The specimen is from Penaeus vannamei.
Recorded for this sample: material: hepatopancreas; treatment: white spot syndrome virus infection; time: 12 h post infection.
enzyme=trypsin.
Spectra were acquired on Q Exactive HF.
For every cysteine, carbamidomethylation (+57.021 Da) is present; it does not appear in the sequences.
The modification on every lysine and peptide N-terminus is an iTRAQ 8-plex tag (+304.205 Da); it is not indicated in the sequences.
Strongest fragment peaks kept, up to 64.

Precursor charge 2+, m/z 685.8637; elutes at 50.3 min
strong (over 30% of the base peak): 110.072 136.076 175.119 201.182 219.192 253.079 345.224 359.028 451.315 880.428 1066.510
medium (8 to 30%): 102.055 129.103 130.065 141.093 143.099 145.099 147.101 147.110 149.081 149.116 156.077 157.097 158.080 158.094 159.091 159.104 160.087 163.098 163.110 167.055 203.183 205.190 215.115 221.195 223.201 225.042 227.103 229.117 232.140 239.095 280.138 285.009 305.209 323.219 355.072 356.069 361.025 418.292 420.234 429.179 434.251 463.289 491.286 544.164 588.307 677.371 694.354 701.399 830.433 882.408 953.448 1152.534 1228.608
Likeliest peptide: WWAYDIGR
Estimated confidence: very high, 98%
Modifications: only the fixed ones
Calculated mass: 1369.7086 Da
Precursor error: +3.1 ppm
Explained intensity: 27%
Bonds covered: 5 of 7
Neutral mass: 1369.713 Da
Termini: one end was not made by the enzyme
Order taken from the database: A3-D5
Peak labels: Imm-Y (136.076) | y1-NH3 (158.094) | Imm-W (159.091) | y1 (175.119) | y2-NH3 (215.115) | y2 (232.140) | y3 (345.224) | a1 (463.289) | b1 (491.286) | b2 (677.371) | y6 (694.354) | y7 (880.428)